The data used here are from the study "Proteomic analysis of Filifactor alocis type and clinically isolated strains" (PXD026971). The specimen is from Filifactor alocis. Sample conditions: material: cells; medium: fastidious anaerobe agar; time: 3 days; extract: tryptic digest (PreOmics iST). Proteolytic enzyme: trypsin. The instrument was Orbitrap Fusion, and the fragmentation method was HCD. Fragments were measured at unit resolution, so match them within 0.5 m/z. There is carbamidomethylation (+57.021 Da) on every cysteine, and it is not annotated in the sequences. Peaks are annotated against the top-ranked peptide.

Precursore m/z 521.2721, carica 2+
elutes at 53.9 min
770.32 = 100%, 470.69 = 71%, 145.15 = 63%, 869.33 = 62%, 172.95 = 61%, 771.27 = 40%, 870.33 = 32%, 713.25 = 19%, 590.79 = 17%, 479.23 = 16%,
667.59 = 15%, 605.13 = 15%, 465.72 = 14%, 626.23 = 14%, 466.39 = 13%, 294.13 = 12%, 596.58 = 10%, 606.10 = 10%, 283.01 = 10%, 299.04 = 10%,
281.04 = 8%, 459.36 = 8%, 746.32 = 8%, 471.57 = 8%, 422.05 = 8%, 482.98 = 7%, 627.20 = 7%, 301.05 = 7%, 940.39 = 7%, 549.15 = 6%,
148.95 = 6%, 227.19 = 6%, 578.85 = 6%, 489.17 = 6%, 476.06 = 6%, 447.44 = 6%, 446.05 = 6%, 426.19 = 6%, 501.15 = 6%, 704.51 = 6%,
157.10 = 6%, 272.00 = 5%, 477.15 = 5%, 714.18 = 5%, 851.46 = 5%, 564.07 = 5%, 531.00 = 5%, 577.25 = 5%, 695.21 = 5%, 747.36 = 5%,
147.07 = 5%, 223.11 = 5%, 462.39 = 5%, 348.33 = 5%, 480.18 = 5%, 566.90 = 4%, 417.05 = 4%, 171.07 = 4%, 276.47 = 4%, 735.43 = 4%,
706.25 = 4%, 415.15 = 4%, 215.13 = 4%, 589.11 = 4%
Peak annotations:
m/z 145.15: a2
m/z 147.07: y1
m/z 172.95: b2
m/z 272.00: b3
m/z 294.13: y2
m/z 301.05: a4
m/z 422.05: y4
m/z 470.69: y10^2
m/z 479.23: y5
m/z 480.18: y5 isotope
m/z 626.23: y6
m/z 627.20: y6 isotope
m/z 695.21: y7-18
m/z 713.25: y7
m/z 714.18: y7 isotope
m/z 770.32: y8
m/z 771.27: y8 isotope
m/z 869.33: y9
m/z 870.33: y9 isotope
m/z 940.39: y10
Matches:
- TAVGSFGGAFK: 0.99
PTMs: none
Theoretical neutral mass: 1040.5291 Da
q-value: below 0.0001
Precursor neutral mass: 1040.530 Da